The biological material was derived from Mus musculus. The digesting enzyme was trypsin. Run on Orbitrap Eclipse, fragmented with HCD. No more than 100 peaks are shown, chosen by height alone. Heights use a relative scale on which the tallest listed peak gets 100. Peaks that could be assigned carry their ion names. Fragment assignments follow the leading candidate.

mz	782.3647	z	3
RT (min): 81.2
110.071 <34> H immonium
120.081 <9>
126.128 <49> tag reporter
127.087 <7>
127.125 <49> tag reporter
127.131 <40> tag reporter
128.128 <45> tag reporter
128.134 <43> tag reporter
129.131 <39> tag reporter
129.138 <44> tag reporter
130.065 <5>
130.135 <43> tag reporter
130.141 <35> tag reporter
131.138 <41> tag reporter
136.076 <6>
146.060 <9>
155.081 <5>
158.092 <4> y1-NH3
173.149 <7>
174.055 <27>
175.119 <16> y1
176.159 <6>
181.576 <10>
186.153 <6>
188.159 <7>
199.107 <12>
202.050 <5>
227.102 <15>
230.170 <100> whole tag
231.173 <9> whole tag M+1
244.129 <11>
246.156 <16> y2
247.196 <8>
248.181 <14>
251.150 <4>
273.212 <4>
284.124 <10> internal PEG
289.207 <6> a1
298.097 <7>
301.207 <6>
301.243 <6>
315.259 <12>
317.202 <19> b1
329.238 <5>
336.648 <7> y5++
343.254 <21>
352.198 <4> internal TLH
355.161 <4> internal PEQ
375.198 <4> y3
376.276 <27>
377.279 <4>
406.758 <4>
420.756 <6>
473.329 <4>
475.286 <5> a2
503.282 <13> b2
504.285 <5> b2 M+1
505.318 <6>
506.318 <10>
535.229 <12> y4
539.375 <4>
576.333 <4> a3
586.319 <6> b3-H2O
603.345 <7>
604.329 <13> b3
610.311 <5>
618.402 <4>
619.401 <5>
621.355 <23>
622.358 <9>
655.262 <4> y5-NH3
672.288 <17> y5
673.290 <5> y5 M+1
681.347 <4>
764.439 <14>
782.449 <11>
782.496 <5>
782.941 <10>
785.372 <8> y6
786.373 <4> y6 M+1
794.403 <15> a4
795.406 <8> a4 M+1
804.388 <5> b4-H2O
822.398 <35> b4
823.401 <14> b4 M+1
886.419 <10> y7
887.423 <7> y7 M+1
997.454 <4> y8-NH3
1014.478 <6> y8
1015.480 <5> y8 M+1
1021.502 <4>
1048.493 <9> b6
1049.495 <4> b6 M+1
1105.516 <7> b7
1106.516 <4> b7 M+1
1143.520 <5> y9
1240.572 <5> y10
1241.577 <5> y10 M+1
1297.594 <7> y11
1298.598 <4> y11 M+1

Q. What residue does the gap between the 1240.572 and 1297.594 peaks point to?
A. Observed 57.022, residue mass 57.021, matched to glycine (G).

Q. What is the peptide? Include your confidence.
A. [TMT6plex]-SWTW[Dioxidation]PEGPEQTLHC[Carbamidomethyl]EAR
Confidence in the match: 90%

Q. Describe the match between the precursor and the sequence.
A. That is an error of -1.0 ppm, since the calculated m/z is 782.3655.

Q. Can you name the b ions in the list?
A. b1, b2, b3, b4, b6 and b7.